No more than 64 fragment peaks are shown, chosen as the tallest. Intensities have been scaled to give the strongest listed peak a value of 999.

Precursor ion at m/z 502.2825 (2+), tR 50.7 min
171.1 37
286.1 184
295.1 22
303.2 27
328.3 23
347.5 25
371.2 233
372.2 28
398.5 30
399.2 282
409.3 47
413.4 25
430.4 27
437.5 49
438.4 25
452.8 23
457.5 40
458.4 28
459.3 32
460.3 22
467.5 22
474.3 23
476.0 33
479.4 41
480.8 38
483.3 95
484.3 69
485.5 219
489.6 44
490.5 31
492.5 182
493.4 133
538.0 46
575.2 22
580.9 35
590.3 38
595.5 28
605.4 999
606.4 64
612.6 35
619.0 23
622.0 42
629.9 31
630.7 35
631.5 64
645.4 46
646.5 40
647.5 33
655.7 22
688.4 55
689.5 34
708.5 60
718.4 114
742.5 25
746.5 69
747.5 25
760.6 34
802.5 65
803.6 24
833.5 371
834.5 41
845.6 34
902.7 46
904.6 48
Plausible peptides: {"VADLPVFSR": 0.99}
Modifications: none; Formula: C46H74N12O13; Monoisotopic mass: 1002.5498 Da; Precursor mass error: +0.6 ppm; Explained intensity: 52%; Protein match: Beta-carotene 15,15'-monooxygenase (SAMN02745229_01720, A0A1M5YU18); Order not fixed by the main ion series: P5-V6, S8-R9
Annotation:
y3 409.3
y5 605.4
y6 718.4
y7 833.5
y8 904.6
b2 171.1
b3 286.1
b4 399.2
b6 595.5
b7 742.5
a4 371.2
y5 M+1 606.4
y7 M+1 834.5

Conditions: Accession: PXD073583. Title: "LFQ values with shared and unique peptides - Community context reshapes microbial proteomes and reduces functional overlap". Sample details: medium: YCFA medium. Digest: trypsin. Fragmented by CID. Low-resolution MS/MS; allow 0.5 m/z on fragment masses.